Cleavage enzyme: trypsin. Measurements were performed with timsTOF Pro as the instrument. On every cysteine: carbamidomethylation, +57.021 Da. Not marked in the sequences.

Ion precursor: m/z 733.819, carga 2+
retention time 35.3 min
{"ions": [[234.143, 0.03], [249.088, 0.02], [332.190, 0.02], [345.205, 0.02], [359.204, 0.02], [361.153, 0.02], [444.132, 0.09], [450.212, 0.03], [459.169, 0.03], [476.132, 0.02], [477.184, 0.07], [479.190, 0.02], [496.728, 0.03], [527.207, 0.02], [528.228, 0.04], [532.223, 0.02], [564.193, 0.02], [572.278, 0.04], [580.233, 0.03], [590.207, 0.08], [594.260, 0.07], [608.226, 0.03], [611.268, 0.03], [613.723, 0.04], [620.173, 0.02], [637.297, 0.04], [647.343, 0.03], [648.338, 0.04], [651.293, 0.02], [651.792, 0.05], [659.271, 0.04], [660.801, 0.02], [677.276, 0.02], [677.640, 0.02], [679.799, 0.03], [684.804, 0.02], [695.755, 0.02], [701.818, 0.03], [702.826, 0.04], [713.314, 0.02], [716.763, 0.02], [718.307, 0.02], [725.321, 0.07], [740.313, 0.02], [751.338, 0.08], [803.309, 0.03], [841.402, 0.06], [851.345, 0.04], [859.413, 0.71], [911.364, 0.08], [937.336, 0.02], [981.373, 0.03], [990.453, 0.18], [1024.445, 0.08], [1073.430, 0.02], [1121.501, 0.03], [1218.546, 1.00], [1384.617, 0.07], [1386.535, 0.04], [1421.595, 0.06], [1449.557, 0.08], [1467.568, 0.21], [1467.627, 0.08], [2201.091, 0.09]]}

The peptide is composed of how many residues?
Its length is 13 residues.

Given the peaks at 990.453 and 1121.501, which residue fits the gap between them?
That is a gap of 131.048, so it matches methionine (M) (residue mass 131.040).

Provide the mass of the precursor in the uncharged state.
The m/z less the proton mass (1.00728), all multiplied by 2, is 1465.623 Da.

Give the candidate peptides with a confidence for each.
M[+15.9949]TPMMPDSVEANK, 99%

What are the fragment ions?
m/z 332.190: y3
m/z 647.343: y6
m/z 859.413: y8
m/z 990.453: y9
m/z 1121.501: y10
m/z 1218.546: y11
m/z 249.088: b2
m/z 477.184: b4
m/z 608.226: b5
m/z 841.402: y8-H2O
m/z 651.293: y12-H2O++
m/z 651.792: y12-NH3++
m/z 459.169: b4-H2O
m/z 590.207: b5-H2O
m/z 701.818: prec-CH4SO++
m/z 528.228: internal PDSVE

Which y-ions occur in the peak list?
y3, y6, y8, y9, y10 and y11.

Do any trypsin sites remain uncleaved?
None present.

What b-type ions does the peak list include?
b2, b4 and b5.